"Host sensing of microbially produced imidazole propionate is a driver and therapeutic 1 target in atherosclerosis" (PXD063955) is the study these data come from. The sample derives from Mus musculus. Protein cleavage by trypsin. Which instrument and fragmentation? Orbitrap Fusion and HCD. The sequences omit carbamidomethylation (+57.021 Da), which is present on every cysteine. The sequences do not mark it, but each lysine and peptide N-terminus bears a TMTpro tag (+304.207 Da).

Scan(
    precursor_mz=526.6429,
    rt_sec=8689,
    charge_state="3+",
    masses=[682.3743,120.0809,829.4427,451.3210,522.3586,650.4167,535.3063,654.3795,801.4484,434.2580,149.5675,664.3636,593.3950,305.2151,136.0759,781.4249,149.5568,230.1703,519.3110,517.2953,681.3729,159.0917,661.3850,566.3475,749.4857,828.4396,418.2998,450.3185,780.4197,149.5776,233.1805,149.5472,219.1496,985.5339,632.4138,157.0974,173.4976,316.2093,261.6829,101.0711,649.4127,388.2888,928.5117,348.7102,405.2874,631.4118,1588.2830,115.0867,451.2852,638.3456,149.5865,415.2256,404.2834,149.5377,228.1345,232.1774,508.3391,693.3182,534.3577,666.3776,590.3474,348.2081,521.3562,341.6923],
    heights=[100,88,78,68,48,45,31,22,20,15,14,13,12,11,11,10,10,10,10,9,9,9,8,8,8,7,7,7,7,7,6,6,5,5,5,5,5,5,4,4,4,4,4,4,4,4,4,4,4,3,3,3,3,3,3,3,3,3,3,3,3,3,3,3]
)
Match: ETFFVGAAK
Conf.: 0.99
Source protein: Fas apoptotic inhibitory molecule 1 (Faim, Q9WUD8)
Residues: 52-60
Protein's organism: Mus musculus
Measured neutral mass: 1576.907 Da
Peak identities: 451.3210 is y1 | 522.3586 is y2 | 261.6829 is y2²⁺ | 593.3950 is y3 | 650.4167 is y4 | 749.4857 is y5 | 434.2580 is b1 | 535.3063 is b2 | 682.3743 is b3 | 829.4427 is b4 | 928.5117 is b5 | 985.5339 is b6 | 517.2953 is b2-H2O | 664.3636 is b3-H2O | 654.3795 is a3 | 801.4484 is a4 | 157.0974 is int VG | 228.1345 is int VGA | 120.0809 is imm(F) | 305.2151 is intact tag